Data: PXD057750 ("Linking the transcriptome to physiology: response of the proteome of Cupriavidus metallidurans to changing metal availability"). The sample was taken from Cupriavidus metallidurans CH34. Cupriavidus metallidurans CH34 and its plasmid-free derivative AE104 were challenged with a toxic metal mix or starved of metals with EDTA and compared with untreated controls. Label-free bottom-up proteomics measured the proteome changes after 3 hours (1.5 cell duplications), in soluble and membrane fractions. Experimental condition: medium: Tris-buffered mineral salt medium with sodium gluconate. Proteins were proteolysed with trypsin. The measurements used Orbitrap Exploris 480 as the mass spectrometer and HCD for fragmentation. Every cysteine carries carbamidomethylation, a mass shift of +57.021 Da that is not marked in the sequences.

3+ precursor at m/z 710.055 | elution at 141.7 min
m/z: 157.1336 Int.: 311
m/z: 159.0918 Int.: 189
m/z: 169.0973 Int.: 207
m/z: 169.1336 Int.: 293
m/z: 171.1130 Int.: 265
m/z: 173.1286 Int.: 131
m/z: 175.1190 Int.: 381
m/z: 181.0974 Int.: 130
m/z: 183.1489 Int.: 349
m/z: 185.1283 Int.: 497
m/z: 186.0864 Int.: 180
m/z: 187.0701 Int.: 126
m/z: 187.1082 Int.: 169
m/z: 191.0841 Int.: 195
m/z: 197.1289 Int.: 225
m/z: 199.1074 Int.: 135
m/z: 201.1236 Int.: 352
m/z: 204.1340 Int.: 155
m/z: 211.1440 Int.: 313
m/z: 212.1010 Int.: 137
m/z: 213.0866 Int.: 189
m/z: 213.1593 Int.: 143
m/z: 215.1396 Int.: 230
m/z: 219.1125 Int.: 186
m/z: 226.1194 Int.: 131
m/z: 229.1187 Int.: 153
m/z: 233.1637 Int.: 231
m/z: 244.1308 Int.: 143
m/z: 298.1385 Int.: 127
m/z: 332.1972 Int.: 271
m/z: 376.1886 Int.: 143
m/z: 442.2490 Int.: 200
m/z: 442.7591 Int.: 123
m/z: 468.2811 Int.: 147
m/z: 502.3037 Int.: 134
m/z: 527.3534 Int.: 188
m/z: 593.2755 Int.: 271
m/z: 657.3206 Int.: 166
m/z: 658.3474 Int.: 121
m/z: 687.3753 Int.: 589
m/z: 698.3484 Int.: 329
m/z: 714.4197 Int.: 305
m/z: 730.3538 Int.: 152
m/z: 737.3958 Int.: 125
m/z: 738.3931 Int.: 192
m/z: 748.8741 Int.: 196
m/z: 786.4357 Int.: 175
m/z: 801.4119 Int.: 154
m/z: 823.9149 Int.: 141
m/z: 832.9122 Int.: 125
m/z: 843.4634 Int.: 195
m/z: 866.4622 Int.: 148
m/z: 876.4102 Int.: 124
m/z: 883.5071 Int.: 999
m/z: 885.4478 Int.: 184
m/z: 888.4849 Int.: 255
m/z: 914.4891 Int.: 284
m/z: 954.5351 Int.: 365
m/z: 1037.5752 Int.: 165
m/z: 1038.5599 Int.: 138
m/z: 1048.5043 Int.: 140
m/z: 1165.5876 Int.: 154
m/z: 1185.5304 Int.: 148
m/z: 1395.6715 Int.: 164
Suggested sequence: IAFIDPLSGLM(ox)APVGQNQLK
Estimated confidence: fairly high
Elemental formula: C96H158N24O28S
Theoretical neutral mass: 2127.1398 Da
Intensity explained: 32%
From protein: ABC-type transporter, periplasmic component: HAAT family (Rmet_1862, Q1LM85)
Position in protein: 33-52
Organism: Cupriavidus metallidurans
Neutral mass: 2127.143 Da
Order not shown by the fragments: I1-A2, I4-G9, L10-M11, G15-Q16, N17-K20
Marked peaks: y4 = 502.3037; y6 = 687.3753; y7 = 786.4357; y8 = 883.5071; y8^2+ = 442.2490; y9 = 954.5351; b2 = 185.1283; b3 = 332.1972; b9 = 914.4891; y8-NH3 = 866.4622; y10-CH4SO = 1037.5752; a2 = 157.1336; FID internal = 376.1886; PLSGL internal = 468.2811